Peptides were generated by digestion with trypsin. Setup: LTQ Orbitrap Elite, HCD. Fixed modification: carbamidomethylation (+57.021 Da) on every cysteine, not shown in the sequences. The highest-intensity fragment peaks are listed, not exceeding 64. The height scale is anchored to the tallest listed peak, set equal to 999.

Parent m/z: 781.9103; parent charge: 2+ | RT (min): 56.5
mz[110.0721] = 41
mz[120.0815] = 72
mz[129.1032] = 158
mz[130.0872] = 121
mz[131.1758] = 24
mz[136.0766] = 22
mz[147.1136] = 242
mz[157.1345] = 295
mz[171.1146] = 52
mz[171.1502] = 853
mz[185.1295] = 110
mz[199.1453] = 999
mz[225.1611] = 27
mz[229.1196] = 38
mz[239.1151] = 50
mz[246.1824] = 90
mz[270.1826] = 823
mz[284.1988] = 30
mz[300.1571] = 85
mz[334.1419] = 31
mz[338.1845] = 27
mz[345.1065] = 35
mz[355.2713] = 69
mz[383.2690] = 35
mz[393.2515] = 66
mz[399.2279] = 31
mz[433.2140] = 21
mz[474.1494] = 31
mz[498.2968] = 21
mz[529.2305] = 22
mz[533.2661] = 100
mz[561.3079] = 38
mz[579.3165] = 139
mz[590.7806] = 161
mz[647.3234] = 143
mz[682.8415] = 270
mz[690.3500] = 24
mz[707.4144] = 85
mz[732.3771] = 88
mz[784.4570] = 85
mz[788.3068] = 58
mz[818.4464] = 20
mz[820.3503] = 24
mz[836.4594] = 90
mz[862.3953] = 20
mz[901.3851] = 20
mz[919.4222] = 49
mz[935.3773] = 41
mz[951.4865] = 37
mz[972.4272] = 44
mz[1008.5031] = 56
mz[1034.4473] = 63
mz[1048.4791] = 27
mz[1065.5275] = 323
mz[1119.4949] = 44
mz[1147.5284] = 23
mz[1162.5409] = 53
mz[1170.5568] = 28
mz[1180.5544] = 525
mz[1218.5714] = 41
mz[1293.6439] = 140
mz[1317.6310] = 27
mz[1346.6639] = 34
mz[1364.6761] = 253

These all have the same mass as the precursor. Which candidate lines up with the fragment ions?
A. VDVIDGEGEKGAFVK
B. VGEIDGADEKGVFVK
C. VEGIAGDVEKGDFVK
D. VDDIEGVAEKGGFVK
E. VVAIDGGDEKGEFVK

E, namely VVAIDGGDEKGEFVK. Matched b and y ions per candidate: 6 for A, 7 for B, 8 for C, 6 for D and 22 for E.

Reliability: 99%
Peak identities: 120.0815 (F immonium), 129.1032 (y1-H2O), 130.0872 (y1-NH3), 147.1136 (y1), 157.1345 (internal AI-CO), 171.1146 (internal VA), 171.1502 (a2), 185.1295 (internal AI), 199.1453 (b2), 229.1196 (internal ID), 246.1824 (y2), 270.1826 (b3), 284.1988 (internal VAI), 300.1571 (internal AID), 334.1419 (internal GEF), 345.1065 (internal DGGD), 355.2713 (a4), 383.2690 (b4), 393.2515 (y3), 399.2279 (internal VAID), 433.2140 (internal GEFV), 498.2968 (b5), 533.2661 (y10²⁺), 561.3079 (y5-H2O), 579.3165 (y5), 590.7806 (y11²⁺), 647.3234 (y12²⁺), 682.8415 (y13²⁺), 707.4144 (y6), 732.3771 (y14²⁺), 818.4464 (y7-H2O), 836.4594 (y7), 951.4865 (y8), 1008.5031 (y9), 1065.5275 (y10), 1162.5409 (y11-H2O), 1180.5544 (y11), 1293.6439 (y12), 1317.6310 (b13), 1346.6639 (y13-H2O), 1364.6761 (y13)